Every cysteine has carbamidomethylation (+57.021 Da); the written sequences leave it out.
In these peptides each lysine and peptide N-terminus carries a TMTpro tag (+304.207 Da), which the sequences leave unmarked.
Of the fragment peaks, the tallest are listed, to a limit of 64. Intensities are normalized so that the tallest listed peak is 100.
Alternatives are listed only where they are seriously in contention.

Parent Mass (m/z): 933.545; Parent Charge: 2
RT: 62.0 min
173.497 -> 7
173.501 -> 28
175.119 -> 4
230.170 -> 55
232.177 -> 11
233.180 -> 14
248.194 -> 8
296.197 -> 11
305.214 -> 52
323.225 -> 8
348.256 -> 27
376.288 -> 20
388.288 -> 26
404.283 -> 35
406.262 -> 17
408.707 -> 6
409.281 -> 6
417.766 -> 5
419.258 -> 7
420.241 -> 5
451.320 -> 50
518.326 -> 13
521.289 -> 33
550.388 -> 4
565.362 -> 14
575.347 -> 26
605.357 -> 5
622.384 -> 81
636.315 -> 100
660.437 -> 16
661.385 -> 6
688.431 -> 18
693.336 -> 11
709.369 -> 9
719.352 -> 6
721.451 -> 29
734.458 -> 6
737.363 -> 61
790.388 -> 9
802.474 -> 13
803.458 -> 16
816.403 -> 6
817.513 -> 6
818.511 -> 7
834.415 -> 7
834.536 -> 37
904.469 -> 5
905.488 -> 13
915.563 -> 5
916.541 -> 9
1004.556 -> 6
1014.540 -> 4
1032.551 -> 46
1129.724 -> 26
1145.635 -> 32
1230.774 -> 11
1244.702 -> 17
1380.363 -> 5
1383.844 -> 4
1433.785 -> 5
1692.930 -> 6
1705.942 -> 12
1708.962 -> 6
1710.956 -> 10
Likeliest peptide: TDDTPVVLVGNK
Posterior probability: 99%
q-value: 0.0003
Taxon: Rattus norvegicus
Observed mass: 1865.075 Da
Peak labels: y1 at 451.320, y2 at 565.362, y3 at 622.384, y4 at 721.451, y5 at 834.536, y8 at 1129.724, y9 at 1230.774, b1 at 406.262, b2 at 521.289, b3 at 636.315, b4 at 737.363, b5 at 834.415, b7 at 1032.551, b8 at 1145.635, b9 at 1244.702, y3-NH3 at 605.357, y5-NH3 at 817.513, b4-H2O at 719.352, b5-H2O at 816.403, b7-H2O at 1014.540, a4 at 709.369, a7 at 1004.556, int PVV at 296.197, int PVVL at 409.281, intact tag at 305.214

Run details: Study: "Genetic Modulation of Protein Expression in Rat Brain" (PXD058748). The sample material stems from Rattus norvegicus. The protease here was trypsin. These are HCD spectra acquired on Orbitrap Fusion.